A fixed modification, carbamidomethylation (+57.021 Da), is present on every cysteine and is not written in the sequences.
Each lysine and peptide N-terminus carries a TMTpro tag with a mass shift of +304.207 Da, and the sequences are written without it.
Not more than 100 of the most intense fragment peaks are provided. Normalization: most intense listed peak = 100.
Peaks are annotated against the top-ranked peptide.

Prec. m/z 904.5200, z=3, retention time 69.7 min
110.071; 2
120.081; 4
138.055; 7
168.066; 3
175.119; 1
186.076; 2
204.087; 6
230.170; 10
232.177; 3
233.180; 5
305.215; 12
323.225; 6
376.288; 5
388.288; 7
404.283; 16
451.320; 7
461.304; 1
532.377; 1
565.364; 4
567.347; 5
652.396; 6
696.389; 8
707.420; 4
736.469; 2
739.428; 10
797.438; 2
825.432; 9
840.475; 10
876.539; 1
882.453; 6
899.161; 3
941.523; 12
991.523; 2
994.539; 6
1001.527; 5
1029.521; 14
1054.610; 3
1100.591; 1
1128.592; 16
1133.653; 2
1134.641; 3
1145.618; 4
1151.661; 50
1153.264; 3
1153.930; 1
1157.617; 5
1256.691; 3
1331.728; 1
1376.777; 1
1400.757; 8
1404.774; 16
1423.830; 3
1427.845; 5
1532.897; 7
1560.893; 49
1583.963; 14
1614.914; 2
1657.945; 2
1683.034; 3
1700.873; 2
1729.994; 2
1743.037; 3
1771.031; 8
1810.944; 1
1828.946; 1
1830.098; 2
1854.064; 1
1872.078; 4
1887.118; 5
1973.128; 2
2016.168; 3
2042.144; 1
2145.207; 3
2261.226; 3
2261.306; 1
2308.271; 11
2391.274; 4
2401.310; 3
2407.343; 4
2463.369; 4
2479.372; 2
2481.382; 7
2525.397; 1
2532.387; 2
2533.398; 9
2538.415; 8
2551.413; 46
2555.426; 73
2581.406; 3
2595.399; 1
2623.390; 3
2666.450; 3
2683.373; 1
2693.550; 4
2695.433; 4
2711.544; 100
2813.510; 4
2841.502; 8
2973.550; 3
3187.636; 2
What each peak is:
451.320 → y1
565.364 → y2
652.396 → y3
739.428 → y4
840.475 → y5
941.523 → y6
1054.610 → y7
1151.661 → y8
1583.963 → y9
1683.034 → y10
1830.098 → y11
1887.118 → y12
2016.168 → y13
2145.207 → y14
2308.271 → y15
404.283 → b1
567.347 → b2
696.389 → b3
825.432 → b4
882.453 → b5
1029.521 → b6
1128.592 → b7
1560.893 → b8
1657.945 → b9
1771.031 → b10
1872.078 → b11
1973.128 → b12
2261.226 → b15
1133.653 → y8-H2O
1134.641 → y8-NH3
1854.064 → b11-H2O
2042.144 → b13-H2O
376.288 → a1
797.438 → a4
1001.527 → a6
1100.591 → a7
1532.897 → a8
1743.037 → a10
2711.544 → precursor
736.469 → int(GFVK)
120.081 → immonium F
305.215 → cleaved tag
Likeliest peptide: VYEEGFVKPLTTSSNK
Confidence: 0.99
Mods: only the fixed ones
Calculated monoisotopic mass: 2710.5363 Da
Intensity explained: 57%
Backbone bonds with an ion: 15 of 15
Precursor neutral mass: 2710.538 Da

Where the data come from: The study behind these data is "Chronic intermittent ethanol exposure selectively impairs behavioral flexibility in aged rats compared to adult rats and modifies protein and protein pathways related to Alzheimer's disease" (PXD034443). The analysed material came from Rattus norvegicus. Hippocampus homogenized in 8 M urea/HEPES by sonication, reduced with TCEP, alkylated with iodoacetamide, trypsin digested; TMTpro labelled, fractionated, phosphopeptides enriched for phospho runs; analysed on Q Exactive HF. Experimental condition: material: hippocampus; time: young adult (8 weeks old at start); tmt mix: ethanol gavage and water gavage rats; fraction: 10. The protease used was trypsin. Measurements were performed with Q Exactive HF as the instrument.